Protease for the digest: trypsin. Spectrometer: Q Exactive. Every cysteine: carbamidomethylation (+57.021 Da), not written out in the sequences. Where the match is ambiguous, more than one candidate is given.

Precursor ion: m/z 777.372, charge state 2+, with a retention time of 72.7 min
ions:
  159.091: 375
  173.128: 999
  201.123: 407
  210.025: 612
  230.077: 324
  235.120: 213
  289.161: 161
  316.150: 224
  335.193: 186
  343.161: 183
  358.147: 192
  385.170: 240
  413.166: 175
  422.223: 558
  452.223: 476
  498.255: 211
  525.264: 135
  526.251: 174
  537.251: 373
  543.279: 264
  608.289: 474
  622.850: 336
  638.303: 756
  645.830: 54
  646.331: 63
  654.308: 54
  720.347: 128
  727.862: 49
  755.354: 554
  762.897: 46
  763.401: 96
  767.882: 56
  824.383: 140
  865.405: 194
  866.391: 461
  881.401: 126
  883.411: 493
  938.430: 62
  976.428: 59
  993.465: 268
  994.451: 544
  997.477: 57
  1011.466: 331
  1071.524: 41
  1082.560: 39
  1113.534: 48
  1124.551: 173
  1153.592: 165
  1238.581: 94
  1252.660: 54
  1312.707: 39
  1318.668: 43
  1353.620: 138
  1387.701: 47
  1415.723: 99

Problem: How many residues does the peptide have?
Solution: 14 residues in total.

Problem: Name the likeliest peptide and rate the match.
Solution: SLDNLQQFADSTSK 0.99

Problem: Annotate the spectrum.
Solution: 173.128 -> a2, 201.123 -> b2, 230.077 -> int DN, 316.150 -> b3, 335.193 -> y3, 343.161 -> int LDN, 413.166 -> b4-NH3, 422.223 -> y4, 525.264 -> b5-H2O, 526.251 -> b5-NH3, 537.251 -> y5, 543.279 -> b5, 608.289 -> y6, 654.308 -> b6-NH3, 755.354 -> y7, 865.405 -> y8-H2O, 866.391 -> y8-NH3, 883.411 -> y8, 993.465 -> y9-H2O, 994.451 -> y9-NH3, 1011.466 -> y9, 1124.551 -> y10, 1238.581 -> y11, 1353.620 -> y12

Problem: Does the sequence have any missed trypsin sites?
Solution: None present.